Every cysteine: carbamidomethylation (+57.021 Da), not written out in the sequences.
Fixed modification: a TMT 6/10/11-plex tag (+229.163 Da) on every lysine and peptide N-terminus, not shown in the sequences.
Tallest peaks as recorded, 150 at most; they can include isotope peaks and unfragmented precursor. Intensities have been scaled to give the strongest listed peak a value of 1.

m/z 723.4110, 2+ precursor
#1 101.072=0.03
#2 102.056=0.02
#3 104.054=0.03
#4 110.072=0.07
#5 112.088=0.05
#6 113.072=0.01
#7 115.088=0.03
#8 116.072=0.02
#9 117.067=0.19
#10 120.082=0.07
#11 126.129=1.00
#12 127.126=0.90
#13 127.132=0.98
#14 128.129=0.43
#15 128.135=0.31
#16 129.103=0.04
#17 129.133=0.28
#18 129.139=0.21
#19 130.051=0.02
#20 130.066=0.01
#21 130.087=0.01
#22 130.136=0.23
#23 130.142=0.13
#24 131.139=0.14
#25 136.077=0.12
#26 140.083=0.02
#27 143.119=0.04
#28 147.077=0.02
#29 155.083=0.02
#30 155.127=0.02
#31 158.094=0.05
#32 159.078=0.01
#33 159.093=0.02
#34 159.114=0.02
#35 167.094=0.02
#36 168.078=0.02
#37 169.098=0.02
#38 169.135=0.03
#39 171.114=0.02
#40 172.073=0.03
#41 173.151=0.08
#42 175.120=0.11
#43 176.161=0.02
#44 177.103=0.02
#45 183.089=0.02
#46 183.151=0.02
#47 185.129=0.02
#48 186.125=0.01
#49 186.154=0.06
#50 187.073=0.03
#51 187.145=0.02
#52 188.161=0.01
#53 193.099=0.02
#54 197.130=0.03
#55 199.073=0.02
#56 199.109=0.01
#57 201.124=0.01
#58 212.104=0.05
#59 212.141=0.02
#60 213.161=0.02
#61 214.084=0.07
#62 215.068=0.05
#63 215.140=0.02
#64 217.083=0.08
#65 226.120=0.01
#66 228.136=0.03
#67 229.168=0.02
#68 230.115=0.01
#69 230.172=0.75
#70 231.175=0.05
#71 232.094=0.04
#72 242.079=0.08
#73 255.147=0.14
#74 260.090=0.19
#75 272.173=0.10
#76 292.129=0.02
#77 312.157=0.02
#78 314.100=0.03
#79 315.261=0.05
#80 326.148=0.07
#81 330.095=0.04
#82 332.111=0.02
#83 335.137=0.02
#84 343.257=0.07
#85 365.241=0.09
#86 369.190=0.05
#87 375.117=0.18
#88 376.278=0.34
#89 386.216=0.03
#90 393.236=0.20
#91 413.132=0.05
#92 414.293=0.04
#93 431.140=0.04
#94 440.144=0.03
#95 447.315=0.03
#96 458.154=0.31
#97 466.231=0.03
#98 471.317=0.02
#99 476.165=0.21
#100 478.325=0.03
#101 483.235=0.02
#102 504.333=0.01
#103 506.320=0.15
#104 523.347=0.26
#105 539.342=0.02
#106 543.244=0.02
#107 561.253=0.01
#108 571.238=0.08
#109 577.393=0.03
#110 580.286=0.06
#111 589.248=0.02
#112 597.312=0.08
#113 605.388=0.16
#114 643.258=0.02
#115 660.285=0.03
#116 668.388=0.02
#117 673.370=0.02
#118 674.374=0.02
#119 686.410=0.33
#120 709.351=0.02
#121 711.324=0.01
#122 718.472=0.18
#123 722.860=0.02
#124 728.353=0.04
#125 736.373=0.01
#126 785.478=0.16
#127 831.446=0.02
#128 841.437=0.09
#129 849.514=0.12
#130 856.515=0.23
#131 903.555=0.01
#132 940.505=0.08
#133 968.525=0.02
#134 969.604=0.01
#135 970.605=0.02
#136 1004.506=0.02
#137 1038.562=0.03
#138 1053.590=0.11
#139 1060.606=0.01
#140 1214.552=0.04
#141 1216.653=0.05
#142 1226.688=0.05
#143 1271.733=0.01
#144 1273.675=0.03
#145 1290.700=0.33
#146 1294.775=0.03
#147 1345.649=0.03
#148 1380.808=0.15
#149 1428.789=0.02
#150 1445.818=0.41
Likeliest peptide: YLVLMPNNPR (confidence 0.99)
PTMs: only the fixed ones
Elemental formula: C63[13C]4H109N16[15N]O16S
Share of listed intensity explained: 58%
Protein: Ribonuclease E (cafA2, Q0K8K8)
Position in protein: 125-134
Residues whose order the peaks leave open: P6-N7
Peaks accounted for: 104.054 (Imm-M), 112.088 (Imm-R-NH3), 126.129 (tag reporter), 127.126 (tag reporter), 127.132 (tag reporter), 128.129 (tag reporter), 128.135 (tag reporter), 129.133 (tag reporter), 129.139 (tag reporter), 130.136 (tag reporter), 130.142 (tag reporter), 131.139 (tag reporter), 136.077 (Imm-Y), 158.094 (y1-NH3), 175.120 (y1), 230.172 (cleaved tag), 231.175 (cleaved tag isotope), 255.147 (y2-NH3), 272.173 (y2), 326.148 (int PNN), 365.241 (a1), 369.190 (y3-NH3), 386.216 (y3), 393.236 (b1), 478.325 (a2), 483.235 (y4-NH3), 506.320 (b2), 577.393 (a3), 580.286 (y5-NH3), 597.312 (y5), 605.388 (b3), 711.324 (y6-NH3), 718.472 (b4), 728.353 (y6), 841.437 (y7), 849.514 (b5), 940.505 (y8), 1053.590 (y9), 1060.606 (b7), 1445.818 (p)

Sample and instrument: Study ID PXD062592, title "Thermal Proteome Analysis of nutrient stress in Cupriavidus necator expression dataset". The sample is from Cupriavidus necator H16. Conditions of this sample: strain: H16; material: cells. Proteins were subjected to digestion with trypsin. Source instrument: Q Exactive. Charge deconvolution was applied to those fragments whose charge was readable.